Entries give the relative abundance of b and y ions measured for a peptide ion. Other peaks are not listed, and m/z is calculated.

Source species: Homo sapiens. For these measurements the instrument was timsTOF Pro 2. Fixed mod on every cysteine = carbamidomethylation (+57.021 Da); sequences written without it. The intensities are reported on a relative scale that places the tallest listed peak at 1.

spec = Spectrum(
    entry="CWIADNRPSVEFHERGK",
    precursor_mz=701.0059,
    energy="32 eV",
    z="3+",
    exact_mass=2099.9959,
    peak_list={821.408: (1.00, "y14^2"), 877.950: (0.78, "y15^2"), 347.117: (0.62, "b2"), 671.355: (0.58, "y11^2"), 387.206: (0.48, "y6^2"), 646.265: (0.43, "b5"), 728.376: (0.36, "y12^2"), 531.238: (0.35, "b4"), 970.990: (0.35, "y16^2"), 626.337: (0.34, "y5"), 785.890: (0.27, "y13^2"), 460.201: (0.24, "b3"), 902.448: (0.22, "y7"), 1475.674: (0.18, "b12"), 1100.494: (0.10, "b9")}
)

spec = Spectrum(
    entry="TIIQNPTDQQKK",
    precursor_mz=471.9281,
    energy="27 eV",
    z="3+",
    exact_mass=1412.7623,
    peak_list={958.495: (1.00, "y8"), 600.323: (0.95, "y10^2"), 479.751: (0.87, "y8^2"), 844.452: (0.73, "y7"), 275.208: (0.72, "y2"), 422.730: (0.69, "y7^2"), 374.203: (0.65, "y6^2"), 328.223: (0.56, "b3"), 543.781: (0.55, "y9^2"), 747.400: (0.54, "y6"), 531.325: (0.49, "y4"), 456.282: (0.47, "b4"), 656.865: (0.39, "y11^2"), 646.352: (0.35, "y5"), 768.425: (0.30, "b7"), 570.325: (0.30, "b5"), 1086.554: (0.26, "y9"), 215.139: (0.07, "b2")}
)

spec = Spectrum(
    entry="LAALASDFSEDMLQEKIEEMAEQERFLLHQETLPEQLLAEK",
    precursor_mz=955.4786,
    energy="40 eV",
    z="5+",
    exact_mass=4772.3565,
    peak_list={830.462: (1.00, "y7"), 1162.045: (0.60, "b21^2"), 464.261: (0.57, "y8^2"), 1120.516: (0.56, "b11"), 369.250: (0.53, "b4"), 955.025: (0.52, "y16^2"), 256.166: (0.47, "b3"), 1061.006: (0.47, "b19^2"), 440.287: (0.44, "b5"), 699.877: (0.43, "y12^2"), 927.515: (0.35, "y8"), 642.346: (0.34, "b7")}
)

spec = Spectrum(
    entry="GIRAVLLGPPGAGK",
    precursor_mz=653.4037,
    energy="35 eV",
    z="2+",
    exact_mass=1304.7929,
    peak_list={696.404: (1.00, "y8"), 780.509: (0.99, "b8"), 1102.673: (0.91, "b12"), 583.320: (0.89, "y7"), 332.193: (0.84, "y4"), 497.319: (0.81, "b5"), 723.488: (0.68, "b7"), 809.488: (0.60, "y9"), 1031.636: (0.54, "b11"), 526.298: (0.51, "y6"), 429.246: (0.49, "y5"), 877.562: (0.49, "b9"), 610.404: (0.38, "b6"), 1159.695: (0.36, "b13"), 908.556: (0.22, "y10"), 1135.695: (0.07, "y12")}
)

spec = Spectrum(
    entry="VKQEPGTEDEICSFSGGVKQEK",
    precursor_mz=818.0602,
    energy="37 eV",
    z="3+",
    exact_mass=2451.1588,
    peak_list={693.814: (1.00, "b12^2"), 533.780: (0.87, "y10^2"), 490.264: (0.71, "y9^2"), 737.330: (0.69, "b13^2"), 984.454: (0.69, "y18^2"), 1226.590: (0.58, "b11"), 639.346: (0.56, "b6"), 532.309: (0.55, "y4"), 485.272: (0.53, "b4"), 984.463: (0.48, "b9"), 1113.005: (0.42, "y20^2"), 1113.506: (0.40, "b10"), 1226.583: (0.24, "y11"), 911.402: (0.19, "b17^2")}
)

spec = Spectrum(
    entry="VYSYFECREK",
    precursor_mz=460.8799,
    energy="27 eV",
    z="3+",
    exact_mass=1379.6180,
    peak_list={641.282: (1.00, "y9^2"), 434.703: (0.93, "y6^2"), 1118.494: (0.84, "y8"), 559.750: (0.68, "y8^2"), 592.287: (0.55, "y4"), 1031.462: (0.54, "y7"), 660.303: (0.52, "b5"), 868.398: (0.47, "y6"), 721.330: (0.40, "y5"), 516.234: (0.32, "y7^2")}
)

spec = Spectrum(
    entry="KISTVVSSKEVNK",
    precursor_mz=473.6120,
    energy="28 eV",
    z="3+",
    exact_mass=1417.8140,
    peak_list={791.426: (1.00, "y7"), 430.266: (0.47, "b4"), 529.334: (0.38, "b5"), 445.751: (0.34, "y8^2"), 401.737: (0.29, "b8^2"), 628.403: (0.29, "b6"), 360.224: (0.28, "y3"), 396.217: (0.28, "y7^2"), 545.809: (0.28, "y10^2"), 261.156: (0.27, "y2"), 329.218: (0.26, "b3"), 890.494: (0.25, "y8"), 589.325: (0.24, "y11^2"), 530.306: (0.24, "b10^2"), 636.862: (0.22, "b12^2"), 704.394: (0.22, "y6"), 989.563: (0.21, "y9"), 1090.610: (0.20, "y10"), 645.867: (0.16, "y12^2"), 489.267: (0.15, "y4"), 617.362: (0.13, "y5"), 802.467: (0.11, "b8"), 1059.604: (0.08, "b10")}
)

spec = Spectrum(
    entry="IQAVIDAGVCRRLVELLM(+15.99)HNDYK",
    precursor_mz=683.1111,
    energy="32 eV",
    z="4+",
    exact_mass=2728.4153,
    peak_list={313.187: (1.00, "b3"), 338.656: (0.75, "y5^2"), 954.048: (0.60, "b17^2"), 773.906: (0.55, "y12^2"), 676.305: (0.48, "y5"), 412.255: (0.38, "b4"), 310.176: (0.28, "y2"), 539.246: (0.05, "y4")}
)

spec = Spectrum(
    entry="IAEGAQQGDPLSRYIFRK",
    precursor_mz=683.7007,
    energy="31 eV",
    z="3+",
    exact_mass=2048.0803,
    peak_list={868.466: (1.00, "y15^2"), 968.505: (0.99, "y17^2"), 740.407: (0.77, "y12^2"), 932.987: (0.75, "y16^2"), 442.230: (0.68, "b5"), 839.955: (0.65, "y14^2"), 676.378: (0.65, "y11^2"), 804.436: (0.54, "y13^2"), 590.353: (0.53, "y9^2"), 698.347: (0.53, "b7"), 870.395: (0.48, "b9"), 314.171: (0.47, "b3"), 570.288: (0.34, "b6"), 1167.564: (0.28, "b12"), 563.366: (0.25, "y4"), 726.430: (0.22, "y5")}
)

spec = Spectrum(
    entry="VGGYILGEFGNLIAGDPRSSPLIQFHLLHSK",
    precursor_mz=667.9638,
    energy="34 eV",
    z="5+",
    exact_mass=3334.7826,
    peak_list={1002.045: (1.00, "y18^2"), 993.504: (0.75, "b10"), 1058.587: (0.72, "y19^2"), 881.499: (0.70, "y7"), 214.119: (0.60, "b3"), 1122.642: (0.58, "y9"), 789.414: (0.56, "b8"), 441.253: (0.54, "y7^2"), 484.288: (0.51, "y4"), 377.182: (0.51, "b4"), 734.431: (0.47, "y6"), 1107.581: (0.42, "b22^2"), 660.372: (0.41, "b7"), 603.350: (0.40, "b6"), 915.481: (0.39, "b18^2"), 490.266: (0.37, "b5"), 1009.558: (0.35, "y8"), 1107.547: (0.34, "b11"), 597.372: (0.31, "y5"), 880.502: (0.28, "y15^2"), 936.483: (0.24, "b9"), 1220.631: (0.22, "b12"), 371.204: (0.18, "y3"), 505.283: (0.16, "y8^2")}
)

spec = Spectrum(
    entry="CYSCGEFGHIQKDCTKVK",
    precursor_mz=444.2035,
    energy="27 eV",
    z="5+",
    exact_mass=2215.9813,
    peak_list={635.354: (1.00, "y5"), 324.101: (0.96, "b2"), 411.133: (0.93, "b3"), 475.324: (0.59, "y4"), 750.381: (0.46, "y6"), 878.476: (0.41, "y7"), 560.313: (0.40, "y9^2")}
)

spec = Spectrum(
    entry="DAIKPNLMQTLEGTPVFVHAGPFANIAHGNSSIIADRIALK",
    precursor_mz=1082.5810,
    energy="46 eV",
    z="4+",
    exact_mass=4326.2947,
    peak_list={1083.095: (1.00, "y21^2"), 928.485: (0.54, "b17^2"), 1110.578: (0.45, "b21^2"), 1054.584: (0.38, "y20^2"), 1187.143: (0.33, "y23^2"), 556.792: (0.29, "b10^2"), 428.250: (0.27, "b4"), 883.471: (0.27, "b8"), 600.419: (0.26, "y5"), 1408.272: (0.23, "y27^2"), 1046.548: (0.22, "b19^2"), 752.430: (0.18, "b7"), 1082.067: (0.13, "b20^2")}
)